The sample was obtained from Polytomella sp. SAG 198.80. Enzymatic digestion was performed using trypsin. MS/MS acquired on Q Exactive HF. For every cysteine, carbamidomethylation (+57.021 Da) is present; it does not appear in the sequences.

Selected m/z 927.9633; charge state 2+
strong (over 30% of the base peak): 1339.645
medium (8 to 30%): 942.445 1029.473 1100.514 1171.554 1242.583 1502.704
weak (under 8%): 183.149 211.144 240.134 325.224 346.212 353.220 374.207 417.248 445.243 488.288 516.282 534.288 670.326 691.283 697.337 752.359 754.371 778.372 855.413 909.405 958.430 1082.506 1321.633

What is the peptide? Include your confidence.
1. AAPIYPAAASSTGYSTQAK (almost certain)

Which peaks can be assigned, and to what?
int PI-CO (183.15) | int PI (211.14) | b3 (240.13) | a4 (325.22) | y3 (346.21) | b4 (353.22) | int PIY (374.21) | int APIY (445.24) | a5 (488.29) | b5 (516.28) | y5 (534.29) | y14++ (670.33) | y7 (754.37) | y8 (855.41) | y9 (942.45) | y10 (1029.47) | y11-H2O (1082.51) | y11 (1100.51) | y12 (1171.55) | y13 (1242.58) | b14 (1321.63) | y14 (1339.65) | y15 (1502.70)

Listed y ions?
y3, y5, y7, y8, y9, y10, y11, y12, y13, y14 and y15.

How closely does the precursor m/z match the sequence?
Calculated m/z: 927.9652; error: -2.1 ppm.